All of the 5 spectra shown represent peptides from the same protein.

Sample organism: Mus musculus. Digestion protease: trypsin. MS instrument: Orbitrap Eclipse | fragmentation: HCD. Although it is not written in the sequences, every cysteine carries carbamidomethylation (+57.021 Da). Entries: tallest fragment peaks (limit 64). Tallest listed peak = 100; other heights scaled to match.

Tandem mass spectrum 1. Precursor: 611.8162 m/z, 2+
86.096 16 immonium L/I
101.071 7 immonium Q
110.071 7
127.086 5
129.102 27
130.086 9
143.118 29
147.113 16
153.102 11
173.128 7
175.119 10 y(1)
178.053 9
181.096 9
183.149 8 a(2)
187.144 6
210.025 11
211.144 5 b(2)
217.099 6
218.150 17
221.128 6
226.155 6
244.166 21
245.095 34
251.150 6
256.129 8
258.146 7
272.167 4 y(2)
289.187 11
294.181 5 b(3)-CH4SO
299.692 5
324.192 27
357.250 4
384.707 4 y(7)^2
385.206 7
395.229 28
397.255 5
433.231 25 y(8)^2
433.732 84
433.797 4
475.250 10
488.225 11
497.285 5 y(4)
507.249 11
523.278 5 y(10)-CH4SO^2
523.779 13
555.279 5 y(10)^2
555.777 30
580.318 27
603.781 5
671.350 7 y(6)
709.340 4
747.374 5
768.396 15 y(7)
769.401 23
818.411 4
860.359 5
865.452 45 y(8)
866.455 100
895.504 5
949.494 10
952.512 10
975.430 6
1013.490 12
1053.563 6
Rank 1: IPM(ox)PPSSPQPR - confident, 99%

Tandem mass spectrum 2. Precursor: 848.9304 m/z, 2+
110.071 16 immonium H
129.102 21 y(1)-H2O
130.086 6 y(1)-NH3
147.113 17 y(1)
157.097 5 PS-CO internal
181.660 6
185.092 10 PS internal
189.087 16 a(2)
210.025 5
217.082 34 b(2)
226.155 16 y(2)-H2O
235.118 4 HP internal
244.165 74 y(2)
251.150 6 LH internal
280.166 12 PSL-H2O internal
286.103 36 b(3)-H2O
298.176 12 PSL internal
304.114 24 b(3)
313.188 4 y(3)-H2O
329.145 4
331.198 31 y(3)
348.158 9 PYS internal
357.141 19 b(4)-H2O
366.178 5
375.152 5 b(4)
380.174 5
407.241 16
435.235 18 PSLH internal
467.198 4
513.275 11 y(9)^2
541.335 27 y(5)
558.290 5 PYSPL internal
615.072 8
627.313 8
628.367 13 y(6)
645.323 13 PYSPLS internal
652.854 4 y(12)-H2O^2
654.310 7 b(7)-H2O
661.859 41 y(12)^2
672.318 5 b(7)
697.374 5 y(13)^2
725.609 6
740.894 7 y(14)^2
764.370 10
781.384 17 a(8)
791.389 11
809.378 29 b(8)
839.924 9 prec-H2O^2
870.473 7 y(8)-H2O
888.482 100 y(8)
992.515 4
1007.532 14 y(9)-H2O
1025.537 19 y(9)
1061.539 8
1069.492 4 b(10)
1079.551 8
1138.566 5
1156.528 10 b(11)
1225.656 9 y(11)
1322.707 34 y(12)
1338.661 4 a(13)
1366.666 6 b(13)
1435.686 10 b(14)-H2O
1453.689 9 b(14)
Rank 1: SESAPSLHPYSPLSPK - confident, 99%

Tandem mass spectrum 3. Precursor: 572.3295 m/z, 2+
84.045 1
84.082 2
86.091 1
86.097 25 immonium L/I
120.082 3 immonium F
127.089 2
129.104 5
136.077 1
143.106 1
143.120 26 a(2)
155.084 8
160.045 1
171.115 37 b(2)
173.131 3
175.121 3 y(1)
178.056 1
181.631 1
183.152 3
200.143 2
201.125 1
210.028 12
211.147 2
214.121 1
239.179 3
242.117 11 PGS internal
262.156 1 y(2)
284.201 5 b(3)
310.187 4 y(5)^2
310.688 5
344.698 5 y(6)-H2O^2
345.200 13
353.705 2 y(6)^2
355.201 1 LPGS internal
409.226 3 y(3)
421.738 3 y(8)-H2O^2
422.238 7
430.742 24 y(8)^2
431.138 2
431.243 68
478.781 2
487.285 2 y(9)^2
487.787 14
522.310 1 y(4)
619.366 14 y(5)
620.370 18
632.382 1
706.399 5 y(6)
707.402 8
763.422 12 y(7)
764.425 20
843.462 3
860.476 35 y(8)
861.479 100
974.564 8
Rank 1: AVLPGSPIFSR - confident, 99%

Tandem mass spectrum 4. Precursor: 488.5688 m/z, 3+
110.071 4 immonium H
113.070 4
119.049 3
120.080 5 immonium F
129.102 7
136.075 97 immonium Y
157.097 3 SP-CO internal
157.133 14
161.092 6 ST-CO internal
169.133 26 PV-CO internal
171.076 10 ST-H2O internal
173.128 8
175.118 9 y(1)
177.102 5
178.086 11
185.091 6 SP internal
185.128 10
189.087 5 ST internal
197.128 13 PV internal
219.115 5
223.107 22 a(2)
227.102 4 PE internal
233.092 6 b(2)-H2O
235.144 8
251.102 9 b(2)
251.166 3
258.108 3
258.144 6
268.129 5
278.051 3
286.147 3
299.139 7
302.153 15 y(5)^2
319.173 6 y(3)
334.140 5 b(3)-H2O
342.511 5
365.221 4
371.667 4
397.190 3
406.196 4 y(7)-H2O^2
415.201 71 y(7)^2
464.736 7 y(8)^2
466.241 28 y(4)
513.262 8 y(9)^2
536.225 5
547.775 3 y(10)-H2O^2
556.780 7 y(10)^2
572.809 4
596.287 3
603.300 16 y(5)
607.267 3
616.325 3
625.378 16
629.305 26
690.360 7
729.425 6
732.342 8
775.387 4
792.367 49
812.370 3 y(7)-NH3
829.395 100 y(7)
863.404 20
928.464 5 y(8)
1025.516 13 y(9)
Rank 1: YSTSPVPEHFGSR - confident, 99%

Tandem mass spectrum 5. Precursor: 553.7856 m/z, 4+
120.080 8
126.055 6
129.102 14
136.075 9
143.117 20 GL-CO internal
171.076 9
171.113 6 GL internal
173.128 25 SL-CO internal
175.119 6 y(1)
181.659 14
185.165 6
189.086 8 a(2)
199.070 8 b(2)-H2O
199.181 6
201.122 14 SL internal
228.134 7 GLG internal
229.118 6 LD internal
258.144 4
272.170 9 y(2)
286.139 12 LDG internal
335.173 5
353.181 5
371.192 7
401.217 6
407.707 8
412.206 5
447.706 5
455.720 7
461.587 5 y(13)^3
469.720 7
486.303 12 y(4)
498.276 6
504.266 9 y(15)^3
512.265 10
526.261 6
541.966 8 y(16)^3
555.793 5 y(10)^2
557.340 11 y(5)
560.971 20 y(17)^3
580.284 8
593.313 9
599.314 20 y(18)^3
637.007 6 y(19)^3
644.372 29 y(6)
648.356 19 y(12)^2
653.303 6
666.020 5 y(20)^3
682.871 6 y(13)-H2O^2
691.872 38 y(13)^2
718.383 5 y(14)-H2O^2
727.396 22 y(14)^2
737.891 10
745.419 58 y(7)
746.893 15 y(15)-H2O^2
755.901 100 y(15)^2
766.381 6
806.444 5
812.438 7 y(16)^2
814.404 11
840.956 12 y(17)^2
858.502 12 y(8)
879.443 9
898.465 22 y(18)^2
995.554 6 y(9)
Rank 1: ESSLDGLGASGKDHLTSATLPR - confident, 99%

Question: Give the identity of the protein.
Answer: RelA-associated inhibitor (Ppp1r13l, Q5I1X5).

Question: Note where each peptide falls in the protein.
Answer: YSTSPVPEHFGSR (70-82), SESAPSLHPYSPLSPK (100-115), ESSLDGLGASGKDHLTSATLPR (289-310), IPMPPSSPQPR (351-361), AVLPGSPIFSR (389-399).

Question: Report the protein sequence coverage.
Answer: The covered part amounts to 73 of 824 residues (9%).